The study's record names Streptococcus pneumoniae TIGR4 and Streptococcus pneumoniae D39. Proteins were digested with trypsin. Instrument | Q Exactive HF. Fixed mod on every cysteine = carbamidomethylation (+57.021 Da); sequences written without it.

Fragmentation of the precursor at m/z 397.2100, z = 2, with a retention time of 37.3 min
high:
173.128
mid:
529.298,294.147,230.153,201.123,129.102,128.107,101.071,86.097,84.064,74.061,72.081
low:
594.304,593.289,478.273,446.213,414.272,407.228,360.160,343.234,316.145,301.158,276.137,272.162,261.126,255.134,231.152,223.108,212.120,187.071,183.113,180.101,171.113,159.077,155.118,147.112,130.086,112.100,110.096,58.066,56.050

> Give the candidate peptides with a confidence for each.
TVDALM(ox)K
Confidence: almost certain

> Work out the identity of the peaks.
| m/z | ion |
|---|---|
| 72.08 | imm V |
| 74.06 | a1 |
| 86.10 | imm L/I |
| 129.10 | y1-H2O |
| 130.09 | y1-NH3 |
| 147.11 | y1 |
| 159.08 | internal DA-CO |
| 173.13 | a2 |
| 183.11 | b2-H2O |
| 187.07 | internal DA |
| 201.12 | b2 |
| 261.13 | internal LM(ox) |
| 276.14 | y2-H2O |
| 294.15 | y2 |
| 316.15 | b3 |
| 343.23 | y3-CH4SO |
| 407.23 | y3 |
| 414.27 | y4-CH4SO |
| 478.27 | y4 |
| 529.30 | y5-CH4SO |
| 593.29 | y5 |